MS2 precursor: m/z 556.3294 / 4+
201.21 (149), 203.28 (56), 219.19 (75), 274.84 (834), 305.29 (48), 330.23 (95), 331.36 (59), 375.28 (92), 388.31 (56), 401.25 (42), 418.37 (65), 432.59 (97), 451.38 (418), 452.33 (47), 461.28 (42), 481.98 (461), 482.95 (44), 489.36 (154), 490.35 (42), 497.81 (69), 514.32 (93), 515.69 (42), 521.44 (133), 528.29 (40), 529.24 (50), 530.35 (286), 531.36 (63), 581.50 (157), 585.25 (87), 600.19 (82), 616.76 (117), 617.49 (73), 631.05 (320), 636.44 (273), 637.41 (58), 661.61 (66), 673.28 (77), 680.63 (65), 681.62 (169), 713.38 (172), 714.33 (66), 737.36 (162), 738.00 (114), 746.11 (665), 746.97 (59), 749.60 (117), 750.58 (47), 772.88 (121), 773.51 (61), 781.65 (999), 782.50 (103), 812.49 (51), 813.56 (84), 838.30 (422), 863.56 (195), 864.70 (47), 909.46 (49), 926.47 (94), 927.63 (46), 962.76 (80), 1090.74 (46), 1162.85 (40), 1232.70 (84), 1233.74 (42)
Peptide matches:
#1 (itraq8)-LAFLNVQAAEEALPK(itraq8): 0.99
Modifications: an iTRAQ 8-plex tag on the N-terminus and an iTRAQ 8-plex tag on K15
Molecular formula: C88[13C]14H168N24[15N]2O28
Precursor mass error: -2.1 ppm
Bond coverage: 14 of 14
Neutral mass: 2221.288 Da
Fragment assignments: 781.65 [b12++], 274.84 [y2++], 746.11 [b11++], 481.98 [b6++], 838.30 [b13++], 451.38 [y1+], 631.05 [y9++], 530.35 [y2-H2O+], 636.44 [b3+], 863.56 [b5+], 681.62 [b10++], 581.50 [b8++], 489.36 [b2+], 616.76 [b9++], 749.60 [b4+], 375.28 [b4++], 1232.70 [b9+], 962.76 [b6+], 661.61 [y3+], 680.63 [y10++], 418.37 [b1+], 637.41 [b3+ iso1], 864.70 [b5+ iso1], 452.33 [y1+ iso1], 750.58 [b4+ iso1], 1090.74 [b7+], 461.28 [a2+], 1233.74 [b9+ iso1], 490.35 [b2+ iso1]

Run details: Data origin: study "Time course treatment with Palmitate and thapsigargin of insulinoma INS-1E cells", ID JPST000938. The sample analysed here came from Rattus rattus. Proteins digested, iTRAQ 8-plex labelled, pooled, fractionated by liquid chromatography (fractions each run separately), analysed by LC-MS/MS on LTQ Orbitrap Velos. Sample conditions: material: INS-1E insulinoma cells; strain: INS-1E. The digestion used trypsin. Fragment spectra were generated by CID and measured on LTQ Orbitrap Velos. MS2 resolution: low (0.5 m/z tolerance).